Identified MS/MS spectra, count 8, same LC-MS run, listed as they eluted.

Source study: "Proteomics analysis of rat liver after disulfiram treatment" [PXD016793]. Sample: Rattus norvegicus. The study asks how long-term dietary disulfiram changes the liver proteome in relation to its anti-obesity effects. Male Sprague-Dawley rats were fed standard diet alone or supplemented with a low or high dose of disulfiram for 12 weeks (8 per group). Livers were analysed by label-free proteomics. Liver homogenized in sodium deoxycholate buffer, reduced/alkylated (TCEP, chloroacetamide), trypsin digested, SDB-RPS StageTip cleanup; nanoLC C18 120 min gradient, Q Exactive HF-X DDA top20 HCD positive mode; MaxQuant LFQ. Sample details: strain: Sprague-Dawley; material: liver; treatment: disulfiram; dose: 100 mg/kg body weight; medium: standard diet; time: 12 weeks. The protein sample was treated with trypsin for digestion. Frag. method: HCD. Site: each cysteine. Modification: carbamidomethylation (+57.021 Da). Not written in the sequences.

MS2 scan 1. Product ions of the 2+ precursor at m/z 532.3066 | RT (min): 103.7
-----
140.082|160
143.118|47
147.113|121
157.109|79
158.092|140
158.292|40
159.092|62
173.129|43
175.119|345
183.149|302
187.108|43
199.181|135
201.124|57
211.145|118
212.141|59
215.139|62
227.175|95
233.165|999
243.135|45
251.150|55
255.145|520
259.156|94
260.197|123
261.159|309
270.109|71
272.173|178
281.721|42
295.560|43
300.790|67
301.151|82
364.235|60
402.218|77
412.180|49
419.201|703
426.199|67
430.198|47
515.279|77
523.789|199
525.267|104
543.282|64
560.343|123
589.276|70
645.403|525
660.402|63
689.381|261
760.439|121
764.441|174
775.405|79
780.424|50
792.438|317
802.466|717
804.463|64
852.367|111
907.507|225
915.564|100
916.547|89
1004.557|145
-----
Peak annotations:
ion	m/z
y_1	175.119
y_2	272.173
y_5	645.403
y_6	760.439
y_7	907.507
b_3	419.201
b_6	792.438
y_1-H2O	157.109
y_1-NH3	158.092
y_2-NH3	255.145
y_3-NH3	402.218
b_6-NH3	775.405
parent-NH3++	523.789
Top hit: RFDLLFPR
Assignment confidence: firm, 99%

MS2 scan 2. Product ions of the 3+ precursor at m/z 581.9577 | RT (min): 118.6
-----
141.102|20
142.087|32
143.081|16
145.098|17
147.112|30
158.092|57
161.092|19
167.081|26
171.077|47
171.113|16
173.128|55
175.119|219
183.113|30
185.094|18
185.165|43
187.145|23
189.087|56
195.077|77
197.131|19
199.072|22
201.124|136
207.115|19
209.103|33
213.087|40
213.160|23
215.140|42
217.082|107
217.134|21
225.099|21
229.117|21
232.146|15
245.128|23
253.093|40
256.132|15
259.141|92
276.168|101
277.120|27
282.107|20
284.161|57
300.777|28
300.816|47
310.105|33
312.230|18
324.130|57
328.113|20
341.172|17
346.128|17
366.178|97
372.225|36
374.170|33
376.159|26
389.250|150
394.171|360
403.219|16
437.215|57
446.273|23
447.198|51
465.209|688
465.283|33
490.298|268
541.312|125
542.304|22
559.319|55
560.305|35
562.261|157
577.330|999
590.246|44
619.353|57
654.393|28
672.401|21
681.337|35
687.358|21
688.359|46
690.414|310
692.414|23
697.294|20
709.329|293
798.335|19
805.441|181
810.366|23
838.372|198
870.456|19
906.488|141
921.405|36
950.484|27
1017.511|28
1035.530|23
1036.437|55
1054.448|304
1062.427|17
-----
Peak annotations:
ion	m/z
y_1	175.119
y_2	276.168
y_3	389.250
y_4	490.298
y_5	577.330
y_6	690.414
y_7	805.441
y_8	906.488
y_9	1035.530
b_1	142.087
b_3	394.171
b_4	465.209
b_5	562.261
b_6	709.329
b_7	838.372
b_9	1054.448
y_1-NH3	158.092
y_2-NH3	259.141
y_3-NH3	372.225
y_5-H2O	559.319
y_5-NH3	560.305
y_6-H2O	672.401
y_9-H2O	1017.511
b_3-H2O	376.159
b_4-H2O	447.198
b_8-H2O	921.405
b_9-H2O	1036.437
a_2	229.117
a_3	366.178
a_4	437.215
a_6	681.337
internal-ST-CO	161.092
internal-ST-H2O	171.077
internal-IS-CO	173.128
internal-IS-H2O	183.113
internal-TL-CO	187.145
internal-ST	189.087
internal-TD-H2O	199.072
internal-IS	201.124
internal-HA	209.103
internal-TL	215.140
internal-TD	217.082
internal-PF-CO	217.134
internal-DH-CO	225.099
internal-PF	245.128
internal-DH	253.093
internal-FE	277.120
internal-DHA	324.130
internal-PFE	374.170
internal-STLT	403.219
internal-PFETD	590.246
Top hit: (ac)-VDHAPFETDISTLTR
Assignment confidence: firm, 99%

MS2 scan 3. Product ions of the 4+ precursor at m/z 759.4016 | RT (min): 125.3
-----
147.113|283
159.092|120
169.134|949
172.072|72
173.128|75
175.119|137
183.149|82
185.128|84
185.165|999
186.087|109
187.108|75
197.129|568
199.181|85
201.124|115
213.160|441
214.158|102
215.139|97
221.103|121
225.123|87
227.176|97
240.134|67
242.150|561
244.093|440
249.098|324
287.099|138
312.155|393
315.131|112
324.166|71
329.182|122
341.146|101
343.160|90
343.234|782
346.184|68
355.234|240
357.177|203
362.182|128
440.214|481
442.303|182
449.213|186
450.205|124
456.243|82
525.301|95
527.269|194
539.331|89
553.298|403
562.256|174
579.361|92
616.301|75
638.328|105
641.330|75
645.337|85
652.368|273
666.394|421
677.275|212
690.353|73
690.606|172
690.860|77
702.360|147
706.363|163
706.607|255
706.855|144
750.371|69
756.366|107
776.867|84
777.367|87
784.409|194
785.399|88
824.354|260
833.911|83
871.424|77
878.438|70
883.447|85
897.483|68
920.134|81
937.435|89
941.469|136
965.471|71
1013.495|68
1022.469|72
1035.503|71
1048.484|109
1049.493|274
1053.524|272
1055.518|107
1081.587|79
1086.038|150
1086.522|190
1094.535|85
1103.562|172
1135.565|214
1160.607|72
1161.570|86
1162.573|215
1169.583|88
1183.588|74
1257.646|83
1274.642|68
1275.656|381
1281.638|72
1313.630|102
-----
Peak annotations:
ion	m/z
y_1	147.113
y_3	343.234
y_4	442.303
y_5	579.361
y_6	666.394
y_18++	1035.503
y_19++	1086.038
y_20++	1135.565
y_25+++	941.469
b_2	213.160
b_6	652.368
y_20-CH4SO++	1103.562
y_21-NH3++	1183.588
a_2	185.165
internal-PVD	312.155
internal-SHV	324.166
internal-VDQ	343.160
internal-DQI	357.177
internal-PVDQ	440.214
internal-VDQI	456.243
internal-PVDQI	553.298
Top hit: LVPVDQIVTLM(ox)LDHM(ox)TDTSNISHVPVK
Assignment confidence: good, 90%
Likely co-fragmented peptide: LQLLSNLFHGMDK [z=2] - b_2 242.150, b_3 355.234, y_4 450.205, y_9 1048.484, y_10 1161.570

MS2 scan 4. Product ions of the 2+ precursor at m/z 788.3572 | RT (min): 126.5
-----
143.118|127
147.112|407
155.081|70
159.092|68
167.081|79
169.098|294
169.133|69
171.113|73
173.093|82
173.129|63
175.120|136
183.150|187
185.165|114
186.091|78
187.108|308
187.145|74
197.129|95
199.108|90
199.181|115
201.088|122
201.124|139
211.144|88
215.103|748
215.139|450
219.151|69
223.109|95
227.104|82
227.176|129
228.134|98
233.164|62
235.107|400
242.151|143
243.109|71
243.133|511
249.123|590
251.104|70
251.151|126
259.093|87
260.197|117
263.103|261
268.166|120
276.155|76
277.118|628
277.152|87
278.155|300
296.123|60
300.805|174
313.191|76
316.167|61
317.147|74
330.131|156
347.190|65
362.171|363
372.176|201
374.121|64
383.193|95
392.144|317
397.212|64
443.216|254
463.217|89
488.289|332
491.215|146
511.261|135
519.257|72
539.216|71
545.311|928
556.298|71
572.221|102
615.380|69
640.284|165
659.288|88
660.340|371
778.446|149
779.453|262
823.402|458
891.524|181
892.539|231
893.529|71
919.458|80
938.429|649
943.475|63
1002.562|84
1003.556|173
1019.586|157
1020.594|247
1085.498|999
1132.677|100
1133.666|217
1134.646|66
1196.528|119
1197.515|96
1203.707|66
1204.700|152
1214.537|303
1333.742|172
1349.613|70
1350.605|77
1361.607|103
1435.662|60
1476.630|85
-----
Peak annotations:
ion	m/z
y_1	147.112
y_2	278.155
y_4	488.289
y_5	545.311
y_6	660.340
y_7	823.402
y_8	938.429
y_9	1085.498
y_10	1214.537
y_11	1361.607
y_12	1476.630
b_2	215.103
b_3	362.171
b_4	491.215
y_10-H2O	1196.528
y_10-NH3	1197.515
a_2	187.108
a_4	463.217
internal-GPL	268.166
internal-DGPL	383.193
internal-DFE	392.144
internal-DFEF	539.216
Top hit: VDFEFDYDGPLMK
Assignment confidence: firm, 99%
Likely co-fragmented peptide: IEEALQLYNQIIK [z=2] - b_2 243.133, y_2 260.197, b_3 372.176, b_4 443.216, b_5 556.298, y_5 615.380, y_6 778.446, y_7 891.524, y_8 1019.586, y_9 1132.677, y_10 1203.707

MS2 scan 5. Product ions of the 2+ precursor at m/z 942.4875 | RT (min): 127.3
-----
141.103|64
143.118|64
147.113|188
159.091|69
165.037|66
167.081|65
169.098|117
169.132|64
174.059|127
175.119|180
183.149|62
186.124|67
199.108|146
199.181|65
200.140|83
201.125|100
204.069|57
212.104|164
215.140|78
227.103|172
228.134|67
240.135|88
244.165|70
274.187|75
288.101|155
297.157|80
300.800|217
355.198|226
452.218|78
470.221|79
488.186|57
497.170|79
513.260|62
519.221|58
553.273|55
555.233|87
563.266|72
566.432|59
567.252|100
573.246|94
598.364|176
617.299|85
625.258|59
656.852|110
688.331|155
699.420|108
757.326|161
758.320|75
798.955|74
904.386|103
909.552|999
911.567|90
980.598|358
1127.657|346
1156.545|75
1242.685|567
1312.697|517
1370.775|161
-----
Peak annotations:
ion	m/z
y_1	175.119
y_2	274.187
y_5	598.364
y_6	699.420
y_8	909.552
y_9	980.598
y_10	1127.657
y_11	1242.685
y_12	1370.775
b_1	174.059
b_2	288.101
b_6	757.326
b_7	904.386
b_4-NH3	497.170
b_5-NH3	625.258
internal-AP-CO	141.103
internal-AP	169.098
internal-TP	199.108
internal-NI-CO	200.140
internal-NP	212.104
internal-LT	215.140
internal-PE	227.103
internal-NI	228.134
internal-PEK	355.198
internal-PEKDFA	688.331
Top hit: (ac)-MNPEKDFAPLTPNIVR
Assignment confidence: firm, 99%

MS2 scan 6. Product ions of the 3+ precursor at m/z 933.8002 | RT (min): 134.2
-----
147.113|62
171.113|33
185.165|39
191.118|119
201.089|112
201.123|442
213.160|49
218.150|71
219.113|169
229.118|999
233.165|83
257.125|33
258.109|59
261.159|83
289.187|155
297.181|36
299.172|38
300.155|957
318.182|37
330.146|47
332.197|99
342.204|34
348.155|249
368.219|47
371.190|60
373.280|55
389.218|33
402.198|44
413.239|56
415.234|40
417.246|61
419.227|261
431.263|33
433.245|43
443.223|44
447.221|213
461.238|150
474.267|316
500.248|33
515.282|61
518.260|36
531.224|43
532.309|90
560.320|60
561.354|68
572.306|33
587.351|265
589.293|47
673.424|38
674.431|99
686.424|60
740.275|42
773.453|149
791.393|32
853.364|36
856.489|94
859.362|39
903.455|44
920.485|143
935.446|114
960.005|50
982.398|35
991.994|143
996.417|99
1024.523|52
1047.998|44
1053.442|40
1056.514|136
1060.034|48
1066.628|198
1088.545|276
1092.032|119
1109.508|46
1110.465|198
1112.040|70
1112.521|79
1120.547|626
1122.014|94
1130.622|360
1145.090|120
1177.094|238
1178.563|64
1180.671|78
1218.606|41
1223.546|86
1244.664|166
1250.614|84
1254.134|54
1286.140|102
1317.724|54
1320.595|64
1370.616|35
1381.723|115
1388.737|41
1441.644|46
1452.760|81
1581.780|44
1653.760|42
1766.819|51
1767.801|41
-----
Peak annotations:
ion	m/z
y_1	147.113
y_2	218.150
y_3	289.187
y_4	417.246
y_5	474.267
y_6	587.351
y_7	686.424
y_8	773.453
y_9	920.485
y_11	1130.622
y_12	1244.664
y_13	1381.723
y_14	1452.760
y_17++	935.446
y_18++	991.994
y_19++	1056.514
y_20++	1092.032
y_21++	1120.547
y_22++	1177.094
y_23++	1250.614
y_24++	1286.140
b_2	229.118
b_3	300.155
b_4	447.221
b_16	1766.819
y_9-CH4SO	856.489
y_9-NH3	903.455
y_11-CH4SO	1066.628
y_12-CH4SO	1180.671
y_13-CH4SO	1317.724
y_19-NH3++	1047.998
y_20-CH4SO++	1060.034
y_21-CH4SO++	1088.545
y_21-NH3++	1112.040
y_22-CH4SO++	1145.090
y_24-CH4SO++	1254.134
a_2	201.123
a_4	419.227
internal-LG	171.113
internal-VL-CO	185.165
internal-AF-CO	191.118
internal-VL	213.160
internal-AF	219.113
internal-FL-CO	233.165
internal-GQA	257.125
internal-QE	258.109
internal-FL	261.159
internal-LGQ	299.172
internal-FLG	318.182
internal-EAF-H2O	330.146
internal-AFL	332.197
internal-EAF	348.155
internal-LGAE	371.190
internal-AFLG	389.218
internal-EAFL	461.238
internal-ELCQ	531.224
Top hit: VEAFLGAELCQEAHNPIM(ox)SVLGQAAK
Assignment confidence: firm, 99%

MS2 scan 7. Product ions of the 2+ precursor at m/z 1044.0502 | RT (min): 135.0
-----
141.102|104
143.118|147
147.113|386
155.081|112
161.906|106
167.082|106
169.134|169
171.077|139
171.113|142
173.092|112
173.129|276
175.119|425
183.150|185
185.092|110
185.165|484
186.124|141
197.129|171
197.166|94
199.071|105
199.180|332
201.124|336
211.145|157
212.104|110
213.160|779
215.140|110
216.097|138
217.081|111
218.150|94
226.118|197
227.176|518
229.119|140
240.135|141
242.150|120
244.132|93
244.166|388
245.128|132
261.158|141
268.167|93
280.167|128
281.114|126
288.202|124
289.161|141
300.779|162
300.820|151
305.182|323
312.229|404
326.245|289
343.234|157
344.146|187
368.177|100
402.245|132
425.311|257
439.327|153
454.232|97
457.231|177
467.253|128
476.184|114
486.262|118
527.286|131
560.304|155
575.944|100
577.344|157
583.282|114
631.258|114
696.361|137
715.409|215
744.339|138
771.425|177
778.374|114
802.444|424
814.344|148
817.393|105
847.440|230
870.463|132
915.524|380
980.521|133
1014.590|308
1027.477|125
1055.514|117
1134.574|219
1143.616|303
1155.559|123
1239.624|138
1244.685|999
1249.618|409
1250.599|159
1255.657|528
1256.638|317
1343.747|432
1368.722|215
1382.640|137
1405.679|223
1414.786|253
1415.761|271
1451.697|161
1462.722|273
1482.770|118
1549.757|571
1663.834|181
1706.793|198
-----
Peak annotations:
ion	m/z
y_1	175.119
y_2	288.202
y_6	715.409
y_7	802.444
y_8	915.524
y_9	1014.590
y_11	1244.685
y_12	1343.747
y_13	1414.786
b_2	213.160
b_4	457.231
b_7	744.339
a_2	185.165
internal-VED	344.146
Top hit: IVEDSEAVTEVLSNAELLR
Assignment confidence: firm, 99%

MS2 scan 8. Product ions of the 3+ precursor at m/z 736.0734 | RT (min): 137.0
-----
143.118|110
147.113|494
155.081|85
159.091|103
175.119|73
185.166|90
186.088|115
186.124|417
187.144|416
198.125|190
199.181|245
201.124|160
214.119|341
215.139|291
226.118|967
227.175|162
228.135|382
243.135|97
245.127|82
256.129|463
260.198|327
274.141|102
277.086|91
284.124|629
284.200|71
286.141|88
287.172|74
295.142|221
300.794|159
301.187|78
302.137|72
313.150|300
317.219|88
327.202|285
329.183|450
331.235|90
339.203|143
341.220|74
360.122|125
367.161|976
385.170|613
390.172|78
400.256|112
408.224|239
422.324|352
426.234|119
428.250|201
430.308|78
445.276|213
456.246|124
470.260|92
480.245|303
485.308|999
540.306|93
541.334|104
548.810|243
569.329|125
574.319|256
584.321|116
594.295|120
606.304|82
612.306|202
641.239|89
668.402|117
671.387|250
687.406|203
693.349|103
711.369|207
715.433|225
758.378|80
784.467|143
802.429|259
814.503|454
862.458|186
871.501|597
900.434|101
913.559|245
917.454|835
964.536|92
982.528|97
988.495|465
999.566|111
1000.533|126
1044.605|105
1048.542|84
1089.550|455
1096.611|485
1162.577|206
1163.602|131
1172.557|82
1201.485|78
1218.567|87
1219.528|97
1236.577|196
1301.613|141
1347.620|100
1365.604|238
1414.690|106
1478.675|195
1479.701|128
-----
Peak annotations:
ion	m/z
y_1	147.113
y_3	317.219
y_4	430.308
y_7	715.433
y_8	814.503
y_9	913.559
y_10	1044.605
b_2	227.175
b_3	284.200
b_10	1048.542
b_11	1162.577
a_2	199.181
Top hit: IIGINGDFFANMVVDAVLAVK
Assignment confidence: good, 90%